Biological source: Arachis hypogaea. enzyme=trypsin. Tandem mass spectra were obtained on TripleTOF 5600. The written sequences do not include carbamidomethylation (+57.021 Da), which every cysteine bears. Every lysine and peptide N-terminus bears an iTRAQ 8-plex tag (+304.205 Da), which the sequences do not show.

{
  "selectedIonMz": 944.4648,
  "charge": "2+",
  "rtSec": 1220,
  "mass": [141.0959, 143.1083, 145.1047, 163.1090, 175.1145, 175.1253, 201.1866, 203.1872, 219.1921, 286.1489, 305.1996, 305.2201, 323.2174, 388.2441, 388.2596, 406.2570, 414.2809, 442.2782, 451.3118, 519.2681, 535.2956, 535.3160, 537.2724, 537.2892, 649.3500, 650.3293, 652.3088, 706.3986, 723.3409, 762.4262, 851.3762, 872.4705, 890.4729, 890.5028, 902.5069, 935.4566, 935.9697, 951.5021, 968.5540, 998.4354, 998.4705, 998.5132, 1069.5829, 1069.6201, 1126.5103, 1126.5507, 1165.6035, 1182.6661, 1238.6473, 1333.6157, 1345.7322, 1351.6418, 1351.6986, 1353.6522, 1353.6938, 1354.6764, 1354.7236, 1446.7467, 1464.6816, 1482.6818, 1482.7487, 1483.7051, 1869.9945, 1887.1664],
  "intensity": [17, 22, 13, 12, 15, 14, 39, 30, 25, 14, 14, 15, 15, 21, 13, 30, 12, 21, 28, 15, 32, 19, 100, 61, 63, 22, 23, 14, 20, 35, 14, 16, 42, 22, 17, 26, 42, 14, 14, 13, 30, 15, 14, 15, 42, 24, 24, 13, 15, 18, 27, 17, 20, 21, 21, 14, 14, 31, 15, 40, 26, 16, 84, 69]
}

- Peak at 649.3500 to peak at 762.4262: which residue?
  The two peaks differ by 113.0762; this matches leucine or isoleucine (L/I), residue mass 113.0841.

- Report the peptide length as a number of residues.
  Residue count: 13.

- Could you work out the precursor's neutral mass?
  Mass (neutral) 1886.915 Da, computed as (m/z − 1.00728) × 2.

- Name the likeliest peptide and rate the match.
  TENLQFQADSFQR
Confidence: 0.99
Competing matches: none found

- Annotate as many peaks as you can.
  y4 (537.27), b3 (649.35), y9 (1126.51), prec-NH3^2 (935.97), y12 (1482.68), b4 (762.43), b2 (535.30), b1 (406.26), y8 (998.47), prec-H2O^2 (935.46), b7 (1165.60), y5 (652.31), b5 (890.50), y11 (1353.65), y6 (723.34), b9 (1351.70), b9-H2O (1333.62), y12 iso1 (1483.71), b5-H2O (872.47), y4-H2O (519.27), y12-H2O (1464.68), y1 (175.11), y11 iso1 (1354.68), y2-NH3 (286.15), y7 (851.38)

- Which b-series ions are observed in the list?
  b1, b2, b3, b4, b5, b7 and b9.

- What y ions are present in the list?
  y1, y4, y5, y6, y7, y8, y9, y11 and y12.

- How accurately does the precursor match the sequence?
  The expected m/z is 944.4787, making the error -14.8 ppm.